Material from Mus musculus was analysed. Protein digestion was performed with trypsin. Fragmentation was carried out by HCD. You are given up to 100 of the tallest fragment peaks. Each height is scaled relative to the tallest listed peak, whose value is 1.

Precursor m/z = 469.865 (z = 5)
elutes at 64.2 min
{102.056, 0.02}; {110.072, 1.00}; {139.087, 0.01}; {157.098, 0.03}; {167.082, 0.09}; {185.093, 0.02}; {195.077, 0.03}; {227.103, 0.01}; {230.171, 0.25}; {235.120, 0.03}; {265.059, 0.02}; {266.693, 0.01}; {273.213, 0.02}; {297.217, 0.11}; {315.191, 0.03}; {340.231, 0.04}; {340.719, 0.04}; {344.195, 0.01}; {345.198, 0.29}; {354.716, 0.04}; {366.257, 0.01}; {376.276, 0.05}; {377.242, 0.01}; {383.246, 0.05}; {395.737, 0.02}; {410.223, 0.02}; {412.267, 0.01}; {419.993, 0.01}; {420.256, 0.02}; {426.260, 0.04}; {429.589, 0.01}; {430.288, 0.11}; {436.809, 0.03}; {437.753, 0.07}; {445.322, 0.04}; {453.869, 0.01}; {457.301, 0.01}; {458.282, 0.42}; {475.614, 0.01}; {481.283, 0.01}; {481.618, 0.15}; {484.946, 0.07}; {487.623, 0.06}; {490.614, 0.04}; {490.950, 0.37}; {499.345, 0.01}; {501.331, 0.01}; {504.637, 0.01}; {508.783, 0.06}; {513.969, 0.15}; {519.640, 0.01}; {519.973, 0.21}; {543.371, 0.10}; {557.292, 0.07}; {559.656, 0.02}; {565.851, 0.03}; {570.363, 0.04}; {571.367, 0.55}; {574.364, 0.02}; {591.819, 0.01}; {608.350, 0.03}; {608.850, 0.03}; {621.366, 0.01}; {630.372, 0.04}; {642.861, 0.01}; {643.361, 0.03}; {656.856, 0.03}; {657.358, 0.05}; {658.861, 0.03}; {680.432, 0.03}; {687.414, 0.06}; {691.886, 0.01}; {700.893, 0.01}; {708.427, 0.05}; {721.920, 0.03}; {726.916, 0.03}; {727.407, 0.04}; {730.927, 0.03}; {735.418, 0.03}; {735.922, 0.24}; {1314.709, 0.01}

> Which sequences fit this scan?
(+229.16)-DLLHPS(+79.97)PEEEK(+229.16)RK(+229.16)
Probability: 0.99

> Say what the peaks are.
110.072 [Imm-H]; 571.367 [b3]; 458.282 [b2]; 345.198 [b1]; 230.171 [whole tag]; 430.288 [a2]; 297.217 [y3+++]; 543.371 [a3]; 437.753 [b6-H3PO4++]; 687.414 [y7++]; 383.246 [y5+++]; 708.427 [b4]; 376.276 [y1]; 445.322 [y3++]; 340.231 [y4+++]; 354.716 [b4++]; 630.372 [y6-NH3++]; 426.260 [y6+++]; 235.120 [int HP]; 721.920 [y8-H3PO4++]; 436.809 [y3-NH3++]; 680.432 [a4]; 565.851 [y5-NH3++]; 574.364 [y5++]; 265.059 [int PS(+79.97)]; 102.056 [Imm-E]; 266.693 [y2++]; 501.331 [y4-NH3++]; 227.103 [int PE]

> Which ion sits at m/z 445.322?
m/z 445.322 is assigned as y3++, that is, the last 3 residues (KRK), charge 2+.

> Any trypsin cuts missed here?
Number missed: 2, directly after K11 and R12.